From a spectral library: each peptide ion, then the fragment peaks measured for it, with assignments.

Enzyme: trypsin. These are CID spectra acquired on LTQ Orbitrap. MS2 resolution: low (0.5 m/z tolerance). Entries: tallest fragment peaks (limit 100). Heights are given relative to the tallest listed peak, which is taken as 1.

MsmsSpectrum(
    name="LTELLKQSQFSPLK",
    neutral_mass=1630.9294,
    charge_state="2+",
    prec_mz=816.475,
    mz_array=[346.46,353.24,357.51,372.55,421.37,444.39,445.51,457.82,474.18,485.33,490.46,504.85,518.50,542.43,552.50,557.37,576.45,593.55,595.45,645.53,660.51,674.41,690.29,691.65,697.41,700.80,708.48,709.74,716.74,718.89,722.78,726.25,735.19,743.67,745.75,759.84,768.11,769.65,777.07,781.26,785.55,789.95,791.07,798.75,802.85,804.29,805.37,806.54,807.68,808.82,825.52,826.77,831.04,837.11,865.82,873.21,895.60,899.66,908.35,914.51,915.57,917.28,918.07,918.75,923.71,927.97,934.66,935.65,953.23,956.67,957.51,961.58,962.20,971.36,976.66,984.29,989.19,1001.59,1009.23,1010.83,1012.91,1027.79,1035.26,1036.06,1045.86,1062.58,1068.31,1073.40,1093.27,1094.45,1101.23,1102.26,1115.05,1159.35,1175.60,1183.70,1188.69,1240.52,1275.41,1289.80],
    intensity_array=[0.14,0.11,0.22,0.16,0.15,0.13,0.14,0.15,0.12,0.11,0.11,0.23,0.17,0.11,0.37,0.10,0.13,0.10,0.20,0.18,0.12,0.09,0.08,0.15,0.13,0.21,0.12,0.31,0.09,0.22,0.13,0.13,0.32,0.11,0.24,0.19,0.22,0.17,0.16,0.24,0.09,0.18,0.25,0.25,0.33,0.33,0.33,0.47,0.34,0.08,0.13,0.32,0.16,0.09,0.14,0.11,0.11,0.13,0.24,0.20,0.29,0.15,0.18,0.39,0.10,0.36,1.00,0.17,0.10,0.12,0.08,0.12,0.10,0.12,0.14,0.13,0.45,0.18,0.16,0.12,0.17,0.15,0.13,0.25,0.10,0.58,0.16,0.20,0.26,0.24,0.15,0.26,0.14,0.12,0.16,0.08,0.19,0.10,0.11,0.10],
    annotation=["","","y3","","","y4","","","","","","","","a5","b5-H2O","","","","","","","","","","","","","y12²⁺","","","","","","","","","","","","","","","","","","","","y7","","","","b7","","","","","b8-H2O","","","","","","","","","","y8","y8+i","","","","","","","","","","","","","","","","","","y9","","","","","","","","","y10","","b10","","",""]
)
Chance of being right: 99%

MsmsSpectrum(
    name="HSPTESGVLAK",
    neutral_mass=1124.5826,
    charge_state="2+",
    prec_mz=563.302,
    mz_array=[225.07,496.62,520.10,541.42,545.79,554.53,574.49,795.53,901.54,902.66,961.61,979.66,988.57,989.69,998.33],
    intensity_array=[0.05,0.01,0.01,0.01,0.04,1.00,0.01,0.01,0.16,0.05,0.01,0.02,0.02,0.01,0.01],
    annotation=["b2","","","","","prec-H2O²⁺","","b8","y9","y9+i","","b10","","",""]
)
Chance of being right: 99%

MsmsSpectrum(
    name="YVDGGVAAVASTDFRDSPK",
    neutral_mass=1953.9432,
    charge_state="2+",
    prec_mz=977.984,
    mz_array=[330.15,331.34,377.35,410.39,425.28,446.55,453.16,455.35,489.29,506.86,521.15,547.47,562.92,584.51,602.26,618.49,621.51,622.64,644.52,645.33,648.23,662.44,683.21,688.33,715.42,731.52,732.57,734.40,736.64,749.50,750.62,763.09,780.65,781.65,788.52,789.49,790.22,814.43,832.54,833.57,836.72,846.94,847.59,848.27,864.68,880.40,947.72,955.11,960.35,965.64,966.77,995.63,996.72,1018.50,1034.69,1052.42,1053.58,1055.21,1070.22,1080.51,1087.52,1095.62,1105.06,1106.66,1123.66,1124.69,1125.55,1128.52,1147.92,1157.23,1165.59,1204.44,1206.80,1207.67,1222.68,1223.71,1224.73,1236.77,1247.60,1252.12,1275.54,1293.70,1294.90,1317.00,1335.23,1346.80,1347.94,1363.59,1364.80,1365.84,1366.68,1456.66,1509.64,1624.85,1625.67,1626.70,1693.53,1711.71,1712.74,1713.70],
    intensity_array=[0.07,0.20,0.08,0.13,0.09,0.08,0.07,0.07,0.07,0.09,0.07,0.10,0.09,0.08,0.15,0.09,0.17,0.07,0.10,0.11,0.07,0.09,0.14,0.08,0.13,0.25,0.39,0.11,0.11,1.00,0.36,0.08,0.42,0.07,0.13,0.98,0.79,0.11,0.11,0.08,0.08,0.20,0.11,0.09,0.14,0.08,0.07,0.08,0.36,0.10,0.09,0.08,0.13,0.07,0.17,0.53,0.34,0.10,0.08,0.11,0.12,0.10,0.16,0.27,0.91,0.45,0.07,0.09,0.08,0.07,0.12,0.19,0.10,0.08,0.42,0.23,0.10,0.07,0.13,0.08,0.10,0.37,0.15,0.07,0.14,0.07,0.13,0.08,0.30,0.28,0.10,0.09,0.08,0.21,0.24,0.15,0.14,0.30,0.25,0.14],
    annotation=["","y3","","","","","","","","","","","","","y5","","","","","","","b7","y13²⁺","","b8-H2O","","y14²⁺","","","y6","y6+i","","y16-H2O²⁺","","","y16²⁺","","b9-H2O","b9","","","","","","","","","","","y8","","","","","","y9","y9+i","","","","","","","","y10","y10+i","","","","","","","","","y11","y11+i","","","","","","y12","y12+i","","","y13-H2O","","","y13","y13+i","","","","b16","b16+i","","","","",""]
)
Chance of being right: 99%